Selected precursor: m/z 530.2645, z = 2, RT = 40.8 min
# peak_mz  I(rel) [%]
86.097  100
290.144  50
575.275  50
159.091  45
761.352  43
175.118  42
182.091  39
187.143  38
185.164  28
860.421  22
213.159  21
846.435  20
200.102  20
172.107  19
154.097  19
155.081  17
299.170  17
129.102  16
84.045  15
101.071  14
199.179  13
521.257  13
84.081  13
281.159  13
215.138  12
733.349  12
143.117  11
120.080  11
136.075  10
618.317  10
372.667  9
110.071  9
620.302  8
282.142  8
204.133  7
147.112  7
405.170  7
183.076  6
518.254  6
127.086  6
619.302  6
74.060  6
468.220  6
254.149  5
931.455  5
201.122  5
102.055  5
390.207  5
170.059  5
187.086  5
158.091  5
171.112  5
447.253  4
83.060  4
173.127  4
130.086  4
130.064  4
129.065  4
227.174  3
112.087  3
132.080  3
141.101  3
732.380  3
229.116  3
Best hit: QAVWGLDDR (very high, 99%)
Theoretical neutral mass: 1058.5145 Da
Explained intensity: 62%
Backbone bonds with an ion: 8 of 8
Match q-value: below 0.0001
Protein match: Uncharacterized protein (PHATR_46929, B5Y488)
Location: 136-144
Protein's organism: Phaeodactylum tricornutum
Measured neutral mass: 1058.514 Da
Order not shown by the fragments: none
Annotated peaks:
  86.097 immonium L/I
  290.144 y2
  575.275 y5
  159.091 immonium W
  761.352 y6
  175.118 y1
  182.091 b2-H2O
  860.421 y7
  200.102 b2
  172.107 a2
  299.170 b3
  84.045 immonium Q-NH3
  101.071 a1
  521.257 p-H2O++
  281.159 b3-H2O
  143.117 internal AV-CO
  372.667 y6-NH3++
  282.142 b3-NH3
  405.170 y3
  183.076 b2-NH3
  518.254 y4
  468.220 b4-NH3
  931.455 y8
  201.122 internal LD-CO
  158.091 y1-NH3
  171.112 internal AV
  112.087 immonium R-NH3
  229.116 internal LD

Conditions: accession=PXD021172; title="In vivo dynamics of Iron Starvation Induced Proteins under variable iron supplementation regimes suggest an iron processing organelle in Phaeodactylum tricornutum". The specimen is from Phaeodactylum tricornutum. Sample conditions: material: cells. Digested with trypsin. Instrument used: Q Exactive Plus.